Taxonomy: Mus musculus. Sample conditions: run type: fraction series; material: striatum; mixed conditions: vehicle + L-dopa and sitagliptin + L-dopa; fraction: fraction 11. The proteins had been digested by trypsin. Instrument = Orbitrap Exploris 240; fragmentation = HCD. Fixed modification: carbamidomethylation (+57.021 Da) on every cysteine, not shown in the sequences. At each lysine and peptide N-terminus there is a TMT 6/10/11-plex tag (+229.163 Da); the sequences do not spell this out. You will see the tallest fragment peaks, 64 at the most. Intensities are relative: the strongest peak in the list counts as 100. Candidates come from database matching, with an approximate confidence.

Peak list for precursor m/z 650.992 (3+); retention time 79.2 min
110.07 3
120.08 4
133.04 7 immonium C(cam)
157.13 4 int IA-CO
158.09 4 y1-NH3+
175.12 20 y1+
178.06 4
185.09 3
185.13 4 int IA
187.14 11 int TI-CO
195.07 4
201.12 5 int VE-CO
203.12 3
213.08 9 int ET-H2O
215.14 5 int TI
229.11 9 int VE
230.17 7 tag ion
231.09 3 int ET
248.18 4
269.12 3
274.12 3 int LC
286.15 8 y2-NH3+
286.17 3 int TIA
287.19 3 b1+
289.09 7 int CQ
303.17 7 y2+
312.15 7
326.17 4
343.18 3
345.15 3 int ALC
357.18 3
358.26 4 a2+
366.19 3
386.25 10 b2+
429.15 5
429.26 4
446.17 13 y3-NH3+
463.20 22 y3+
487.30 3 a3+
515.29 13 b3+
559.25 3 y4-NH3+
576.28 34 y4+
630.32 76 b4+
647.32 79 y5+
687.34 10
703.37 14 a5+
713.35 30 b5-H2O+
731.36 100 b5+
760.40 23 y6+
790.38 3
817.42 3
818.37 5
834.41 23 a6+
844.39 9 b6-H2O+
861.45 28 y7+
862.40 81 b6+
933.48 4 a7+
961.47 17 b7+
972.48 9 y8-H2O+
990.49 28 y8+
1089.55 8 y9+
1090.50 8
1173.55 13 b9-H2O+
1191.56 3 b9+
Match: GVEDTMVETIALCQR [99%]
Mods: only the fixed ones | Elemental formula: C78[13C]4H140N21[15N]O28S2 | Matched intensity: 90% | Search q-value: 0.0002 | Measured neutral mass: 1949.954 Da